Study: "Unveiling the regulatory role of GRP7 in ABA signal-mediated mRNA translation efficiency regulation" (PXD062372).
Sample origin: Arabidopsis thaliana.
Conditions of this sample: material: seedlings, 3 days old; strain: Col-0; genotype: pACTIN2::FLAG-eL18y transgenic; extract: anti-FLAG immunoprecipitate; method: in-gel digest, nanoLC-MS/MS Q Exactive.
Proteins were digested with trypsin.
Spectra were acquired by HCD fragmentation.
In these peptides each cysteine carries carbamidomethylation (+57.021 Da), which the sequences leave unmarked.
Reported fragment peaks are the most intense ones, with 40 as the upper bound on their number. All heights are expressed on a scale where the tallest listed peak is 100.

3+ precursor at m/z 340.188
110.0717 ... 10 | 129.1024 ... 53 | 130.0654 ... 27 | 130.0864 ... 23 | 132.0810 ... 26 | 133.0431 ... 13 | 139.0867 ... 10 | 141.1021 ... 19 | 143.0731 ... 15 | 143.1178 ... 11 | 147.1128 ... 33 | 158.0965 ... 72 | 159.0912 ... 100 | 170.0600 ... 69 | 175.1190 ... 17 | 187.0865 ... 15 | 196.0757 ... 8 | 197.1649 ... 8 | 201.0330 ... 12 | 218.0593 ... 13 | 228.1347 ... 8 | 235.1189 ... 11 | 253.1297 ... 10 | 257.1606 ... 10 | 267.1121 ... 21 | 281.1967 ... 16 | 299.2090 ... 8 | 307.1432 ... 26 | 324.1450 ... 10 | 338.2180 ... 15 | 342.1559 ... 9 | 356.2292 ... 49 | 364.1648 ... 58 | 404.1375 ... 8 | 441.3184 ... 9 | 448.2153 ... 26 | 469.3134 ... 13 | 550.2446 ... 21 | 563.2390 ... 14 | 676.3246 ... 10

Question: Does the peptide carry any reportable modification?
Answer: No modification to report.

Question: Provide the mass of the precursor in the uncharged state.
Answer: Taking the proton mass 1.00728 off the m/z and then multiplying by 3 gives 1017.542 Da.

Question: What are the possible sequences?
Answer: KAVGIWGCK (firm, 99%)

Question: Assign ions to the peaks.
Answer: y(1)-H2O at 129.1024, y(1)-NH3 at 130.0864, C(cam) immonium at 133.0431, b(3)-H2O^2 at 141.1021, y(1) at 147.1128, W immonium at 159.0912, GC internal at 218.0593, AVG internal at 228.1347, y(4)-NH3^2 at 267.1121, b(3)-H2O at 281.1967, b(3) at 299.2090, y(2) at 307.1432, b(4)-H2O at 338.2180, b(4) at 356.2292, y(3) at 364.1648, WGC internal at 404.1375, a(5) at 441.3184, b(5) at 469.3134, y(4) at 550.2446

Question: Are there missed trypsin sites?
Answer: Yes, 1; the enzyme did not cut after K1.

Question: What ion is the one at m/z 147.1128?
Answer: m/z 147.1128 corresponds to y(1), i.e. the last residue (K), charge 1+.